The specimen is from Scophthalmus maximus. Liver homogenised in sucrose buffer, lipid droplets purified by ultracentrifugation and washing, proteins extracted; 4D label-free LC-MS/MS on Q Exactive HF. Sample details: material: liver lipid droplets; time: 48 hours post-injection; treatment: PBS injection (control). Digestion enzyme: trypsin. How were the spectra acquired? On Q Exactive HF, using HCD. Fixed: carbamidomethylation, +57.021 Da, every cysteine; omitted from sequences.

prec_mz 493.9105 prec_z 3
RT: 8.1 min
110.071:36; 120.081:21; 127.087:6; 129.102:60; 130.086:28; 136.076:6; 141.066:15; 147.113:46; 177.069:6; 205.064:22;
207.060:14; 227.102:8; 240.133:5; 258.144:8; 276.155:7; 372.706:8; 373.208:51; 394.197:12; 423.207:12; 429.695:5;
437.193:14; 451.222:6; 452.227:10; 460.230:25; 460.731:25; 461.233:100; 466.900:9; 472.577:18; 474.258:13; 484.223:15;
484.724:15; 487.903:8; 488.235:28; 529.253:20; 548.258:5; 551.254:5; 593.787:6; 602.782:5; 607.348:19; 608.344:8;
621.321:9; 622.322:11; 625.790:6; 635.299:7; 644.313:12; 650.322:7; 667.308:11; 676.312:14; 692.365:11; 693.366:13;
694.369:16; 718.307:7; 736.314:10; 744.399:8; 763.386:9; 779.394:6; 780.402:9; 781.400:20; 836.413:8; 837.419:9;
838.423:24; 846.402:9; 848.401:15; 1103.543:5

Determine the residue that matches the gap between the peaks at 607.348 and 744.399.
The spacing of 137.051 matches histidine (H), whose residue mass is 137.059.

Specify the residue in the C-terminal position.
Residue: lysine (K).

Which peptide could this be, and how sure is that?
KTM(ox)EETHLAFEK (99%)

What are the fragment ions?
| m/z | ion |
|---|---|
| 129.102 | y1-H2O |
| 147.113 | y1 |
| 110.071 | imm. H |
| 130.086 | y1-NH3 |
| 488.235 | precursor-NH3+++ |
| 120.081 | imm. F |
| 529.253 | b9++ |
| 607.348 | y5 |
| 472.577 | precursor-CH4SO+++ |
| 484.724 | b8-H2O++ |
| 676.312 | y11++ |
| 437.193 | b7++ |
| 644.313 | y11-CH4SO++ |
| 667.308 | b11++ |
| 736.314 | b6 |
| 744.399 | y6 |
| 258.144 | y2-H2O |
| 372.706 | y6++ |
| 487.903 | precursor-H2O+++ |
| 276.155 | y2 |
| 718.307 | b6-H2O |
| 625.790 | y10++ |
| 593.787 | b10-H2O++ |
| 602.782 | b10++ |
| 1103.543 | y9 |

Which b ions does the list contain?
b6, b7, b9, b10 and b11.

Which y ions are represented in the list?
y1, y2, y5, y6, y9, y10 and y11.